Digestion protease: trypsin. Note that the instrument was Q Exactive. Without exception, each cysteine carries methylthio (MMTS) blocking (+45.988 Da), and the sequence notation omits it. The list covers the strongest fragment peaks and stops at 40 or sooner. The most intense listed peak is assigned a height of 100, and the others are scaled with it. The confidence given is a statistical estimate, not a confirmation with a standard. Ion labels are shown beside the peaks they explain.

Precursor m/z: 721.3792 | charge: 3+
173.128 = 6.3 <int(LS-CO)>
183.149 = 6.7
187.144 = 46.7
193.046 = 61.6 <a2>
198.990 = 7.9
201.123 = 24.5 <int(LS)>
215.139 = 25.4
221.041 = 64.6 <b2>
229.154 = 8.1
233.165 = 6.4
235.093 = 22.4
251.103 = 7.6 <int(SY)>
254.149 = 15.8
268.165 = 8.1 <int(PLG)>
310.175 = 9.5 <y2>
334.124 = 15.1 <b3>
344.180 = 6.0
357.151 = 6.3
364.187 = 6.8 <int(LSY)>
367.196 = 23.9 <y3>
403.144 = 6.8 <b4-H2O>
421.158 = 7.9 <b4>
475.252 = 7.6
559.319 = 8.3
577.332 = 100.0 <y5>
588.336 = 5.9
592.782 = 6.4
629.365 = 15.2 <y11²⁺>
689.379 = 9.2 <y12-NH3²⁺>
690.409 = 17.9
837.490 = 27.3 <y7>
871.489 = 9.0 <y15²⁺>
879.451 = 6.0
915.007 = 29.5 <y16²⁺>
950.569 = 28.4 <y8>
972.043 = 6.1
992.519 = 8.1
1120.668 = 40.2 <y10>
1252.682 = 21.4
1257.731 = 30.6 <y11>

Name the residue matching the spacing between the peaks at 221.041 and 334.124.
The gap is 113.083, which matches leucine or isoleucine (L/I), residue mass 113.084.

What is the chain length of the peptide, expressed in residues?
A total of 19 residues.

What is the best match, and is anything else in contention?
ACLSYLAHHGIIFLPLGYK (prob. 99%)

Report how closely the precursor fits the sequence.
The theoretical value, m/z 721.3812, yields a relative error of -2.7 ppm.

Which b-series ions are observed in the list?
b2, b3 and b4.

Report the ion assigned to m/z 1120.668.
m/z: 1120.668 | Ion: y10 | Description: the last 10 residues (GIIFLPLGYK), charge 1+